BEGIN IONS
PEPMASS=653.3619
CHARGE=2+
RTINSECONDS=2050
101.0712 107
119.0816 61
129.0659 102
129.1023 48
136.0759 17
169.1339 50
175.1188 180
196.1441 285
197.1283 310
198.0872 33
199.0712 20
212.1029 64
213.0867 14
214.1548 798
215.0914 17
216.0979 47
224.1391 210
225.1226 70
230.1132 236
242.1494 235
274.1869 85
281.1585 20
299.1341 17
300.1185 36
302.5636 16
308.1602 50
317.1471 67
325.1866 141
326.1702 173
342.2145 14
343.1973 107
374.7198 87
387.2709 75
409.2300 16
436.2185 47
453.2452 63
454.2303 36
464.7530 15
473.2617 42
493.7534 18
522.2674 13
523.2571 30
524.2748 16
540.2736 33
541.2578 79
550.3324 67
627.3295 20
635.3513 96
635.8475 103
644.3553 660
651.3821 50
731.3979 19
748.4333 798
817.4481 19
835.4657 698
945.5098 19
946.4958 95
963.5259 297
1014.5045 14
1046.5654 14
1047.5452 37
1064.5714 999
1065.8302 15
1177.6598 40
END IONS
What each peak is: 175.12: y1 +R; 274.19: y2 +V; 387.27: y3 +I; 550.33: y4 +Y; 651.38: y5 +T; 748.43: y6 +P; 374.72: y6^2; 835.47: y7 +S; 963.53: y8 +Q; 1064.57: y9 +T; 1177.66: y10 +I; 242.15: b2 +QI; 343.20: b3 +T; 817.45: y7-H2O; 409.23: y7-H2O^2; 945.51: y8-H2O; 946.50: y8-NH3; 473.26: y8-H2O^2; 1046.57: y9-H2O; 1047.55: y9-NH3; 524.27: y9-NH3^2; 224.14: b2-H2O; 225.12: b2-NH3; 325.19: b3-H2O; 326.17: b3-NH3; 453.25: b4-H2O; 454.23: b4-NH3; 540.27: b5-H2O; 541.26: b5-NH3; 101.07: a1; 214.15: a2; 644.36: p-H2O^2; 198.09: int QS-H2O; 212.10: int TQ-H2O; 216.10: int QS; 230.11: int TQ; 299.13: int TQS-H2O; 317.15: int TQS; 136.08: imm Y
Match: QITQSPTYIVR
How sure: very strong
Molecular formula: C58H96N16O18 | Monoisotopic mass: 1304.7089 Da | Mass error: +0.3 ppm | Order taken from the database: none

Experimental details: The protease here was trypsin. Recorded on Q Exactive HF.